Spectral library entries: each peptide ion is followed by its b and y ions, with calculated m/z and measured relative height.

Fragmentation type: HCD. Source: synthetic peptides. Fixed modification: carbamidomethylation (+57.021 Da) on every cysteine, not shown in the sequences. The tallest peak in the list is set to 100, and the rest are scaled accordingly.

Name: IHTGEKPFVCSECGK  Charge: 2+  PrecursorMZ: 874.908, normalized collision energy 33
	147.1128 13.0 y1
	204.1343 23.0 y2
	251.1503 100.0 b2
	352.1979 28.0 b3
	364.1649 23.0 y3
	538.2620 11.0 b5
	580.2396 14.0 y5
	666.3569 18.0 b6
	740.2702 30.0 y6
	749.8369 37.0 y13^2+
	818.3663 50.0 y14^2+
	839.3386 18.0 y7
	1083.4598 88.0 y9
	1211.5547 14.0 y10
	1385.6519 13.0 b12
	1397.6188 30.0 y12
	1498.6665 32.0 y13

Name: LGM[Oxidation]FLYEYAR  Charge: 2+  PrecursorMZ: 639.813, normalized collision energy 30
	171.1128 9.0 b2
	175.1190 7.0 y1
	246.1561 6.0 y2
	318.1482 33.0 b3
	409.2194 18.0 y3
	465.2166 14.0 b4
	538.2620 27.0 y4
	554.7603 7.0 y8^2+
	578.3007 7.0 b5
	583.2710 2.0 y9^2+
	701.3253 100.0 y5
	741.3640 1.0 b6
	814.4094 63.0 y6
	961.4778 68.0 y7
	1108.5132 3.0 y8
	1165.5347 15.0 y9

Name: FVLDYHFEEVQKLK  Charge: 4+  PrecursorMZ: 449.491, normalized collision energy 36
	147.1128 67.0 y1
	247.1441 47.0 b2
	260.1969 81.0 y2
	308.2130 3.0 y5^2+
	388.2918 58.0 y3
	510.7899 8.0 y8^2+
	516.3504 48.0 y4
	579.3193 95.0 y9^2+
	615.4188 36.0 y5
	660.8510 34.0 y10^2+
	718.3644 50.0 y11^2+
	744.4614 32.0 y6
	774.9065 13.0 y12^2+
	873.5040 59.0 y7
	1020.5724 100.0 y8
	1157.6313 8.0 y9

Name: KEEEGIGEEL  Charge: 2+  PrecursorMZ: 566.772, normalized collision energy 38
	132.1019 100.0 y1
	258.1448 15.0 b2
	261.1445 11.2 y2
	387.1874 13.7 b3
	516.2300 12.5 b4
	573.2515 31.2 b5
	686.3356 37.5 b6
	743.3570 30.0 b7
	872.3996 33.7 b8
	1001.4422 15.0 b9

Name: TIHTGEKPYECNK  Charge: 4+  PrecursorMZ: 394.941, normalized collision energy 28
	131.0815 1.1 y2^2+
	147.1128 10.9 y1
	176.6026 3.3 b3^2+
	215.1390 3.3 b2
	227.1264 2.2 b4^2+
	261.1557 6.5 y2
	352.1979 15.2 b3
	386.1926 13.0 b10^3+
	405.6762 44.6 y6^2+
	409.1888 4.3 y10^3+
	421.1864 21.7 y3
	439.5362 4.3 b11^3+
	454.8751 100.0 y11^3+
	469.7237 7.6 y7^2+
	492.5698 73.9 y12^3+
	510.2671 3.3 b5
	514.2640 3.3 b9^2+
	534.2449 4.3 y8^2+
	550.2290 17.4 y4
	562.7557 31.5 y9^2+
	578.7853 3.3 b10^2+
	613.2795 97.8 y10^2+
	639.3097 2.2 b6
	658.8006 2.2 b11^2+
	681.8090 10.9 y11^2+
	713.2923 17.4 y5
	810.3451 50.0 y6
	938.4400 3.3 y7

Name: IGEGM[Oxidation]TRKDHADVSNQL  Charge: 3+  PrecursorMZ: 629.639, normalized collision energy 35
	132.1019 92.0 y1
	171.1128 52.0 b2
	260.1605 14.0 y2
	300.1554 5.0 b3
	357.1768 12.0 b4
	381.1842 9.0 b7^2+
	502.7451 4.0 b9^2+
	571.2746 19.0 b10^2+
	606.7932 26.0 b11^2+
	664.3066 93.0 b12^2+
	713.8408 58.0 b13^2+
	757.3568 55.0 b14^2+
	761.3610 8.0 b7
	765.8701 8.0 y13^2+
	814.3783 100.0 b15^2+
	878.4076 27.0 b16^2+
	1004.4830 13.0 b9

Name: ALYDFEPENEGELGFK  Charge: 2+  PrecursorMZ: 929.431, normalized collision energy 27
	147.1128 3.0 y1
	185.1284 18.0 b2
	294.1812 2.0 y2
	348.1918 4.0 b3
	351.2027 7.0 y3
	447.2218 4.0 y8^2+
	463.2187 10.0 b4
	464.2867 6.0 y4
	560.2695 9.0 y10^2+
	610.2871 7.0 b5
	650.3508 7.0 y6
	739.3297 11.0 b6
	779.3934 3.0 y7
	837.3701 2.0 y14^2+
	893.4363 5.0 y8
	1022.4789 2.0 y9
	1119.5317 100.0 y10
	1248.5742 17.0 y11
	1395.6427 10.0 y12
	1510.6697 9.0 y13
	1673.7329 3.0 y14

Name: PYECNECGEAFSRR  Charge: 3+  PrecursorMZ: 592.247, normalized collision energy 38
	175.1190 30.0 y1
	261.1234 21.0 b2
	318.6824 9.0 y5^2+
	331.2201 2.0 y2
	383.2037 3.0 y6^2+
	390.1660 7.0 b3
	411.7145 6.0 y7^2+
	418.2521 2.0 y3
	491.7298 24.0 y8^2+
	550.1966 2.0 b4
	556.2511 11.0 y9^2+
	565.3205 2.0 y4
	613.2726 18.0 y10^2+
	636.3576 9.0 y5
	664.2396 2.0 b5
	693.2879 57.0 y11^2+
	757.8092 83.0 y12^2+
	793.2821 2.0 b6
	822.4217 3.0 y7
	839.3408 100.0 y13^2+
	982.4523 3.0 y8

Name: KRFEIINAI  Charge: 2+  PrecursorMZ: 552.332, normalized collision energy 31
	132.1019 44.0 y1
	203.1390 52.0 y2
	285.2033 6.0 b2
	317.1819 13.0 y3
	337.7029 18.0 b5^2+
	394.2449 9.0 b6^2+
	451.2664 39.0 b7^2+
	486.7849 35.0 b8^2+
	561.3143 42.0 b4
	674.3984 86.0 b5
	787.4825 100.0 b6
	901.5254 95.0 b7
	972.5625 45.0 b8

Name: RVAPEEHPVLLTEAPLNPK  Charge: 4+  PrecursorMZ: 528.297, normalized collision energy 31
	147.1128 23.0 y1
	244.1656 26.0 y2
	284.6763 47.0 y5^2+
	320.1949 6.0 y6^2+
	327.2139 1.0 b3
	358.2085 13.0 y3
	410.2090 20.0 b7^2+
	435.2400 2.0 y8^2+
	458.7354 10.0 b8^2+
	471.2926 10.0 y4
	491.2683 4.0 b13^3+
	508.2696 64.0 b9^2+
	547.2983 4.0 b15^3+
	553.3093 4.0 b5
	564.8116 100.0 b10^2+
	568.3453 96.0 y5
	621.3537 43.0 b11^2+
	639.3824 26.0 y6
	671.8775 10.0 b12^2+
	682.3519 5.0 b6
	736.3988 19.0 b13^2+
	768.4250 14.0 y7
	771.9174 3.0 b14^2+
	819.4108 13.0 b7
	869.4727 4.0 y8
	1015.5320 2.0 b9

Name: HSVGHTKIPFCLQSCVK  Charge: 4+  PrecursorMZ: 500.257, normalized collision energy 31
	147.1128 26.0 y1
	225.0982 15.0 b2
	246.1812 13.0 y2
	259.6271 14.0 b5^2+
	310.1510 3.0 b6^2+
	319.8470 18.0 b9^3+
	324.1666 2.0 b3
	367.6969 2.0 y6^2+
	368.8698 13.0 b10^3+
	374.1985 9.0 b7^2+
	381.1881 9.0 b4
	406.2119 21.0 y3
	422.2134 25.0 b11^3+
	430.7405 20.0 b8^2+
	459.9081 7.0 b12^3+
	460.5773 2.0 y11^3+
	479.2669 10.0 b9^2+
	493.2439 97.0 y4
	518.2470 12.0 b5
	552.8011 31.0 b10^2+
	621.3025 100.0 y5
	632.8164 35.0 b11^2+
	689.3585 13.0 b12^2+
	734.3865 70.0 y6
	860.4737 9.0 b8
	894.4172 22.0 y7

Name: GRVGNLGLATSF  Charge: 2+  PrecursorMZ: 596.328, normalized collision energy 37
	166.0863 70.0 y1
	214.1299 3.0 b2
	253.1183 61.0 y2
	299.1770 4.0 b6^2+
	327.6877 6.0 b7^2+
	354.1660 5.0 y3
	484.2627 11.0 b5
	597.3467 13.0 b6
	654.3682 100.0 b7
	767.4523 66.0 b8
	838.4894 50.0 b9
	939.5370 17.0 b10
	1026.5691 5.0 b11

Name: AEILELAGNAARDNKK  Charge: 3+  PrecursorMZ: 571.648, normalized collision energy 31
	147.1128 14.0 y1
	201.0870 82.0 b2
	275.2078 3.0 y2
	314.1711 44.0 b3
	389.2507 9.0 y3
	427.2551 9.0 b4
	458.7516 2.0 y8^2+
	487.2623 23.0 y9^2+
	504.2776 1.0 y4
	522.7809 42.0 y10^2+
	556.2977 5.0 b5
	579.3229 59.0 y11^2+
	643.8442 94.0 y12^2+
	660.3787 2.0 y5
	669.3818 2.0 b6
	700.3862 100.0 y13^2+
	731.4158 2.0 y6
	756.9283 51.0 y14^2+
	802.4530 2.0 y7
	821.4496 4.0 y15^2+
	916.4959 1.0 y8
	973.5174 5.0 y9
	1044.5544 5.0 y10
	1157.6385 2.0 y11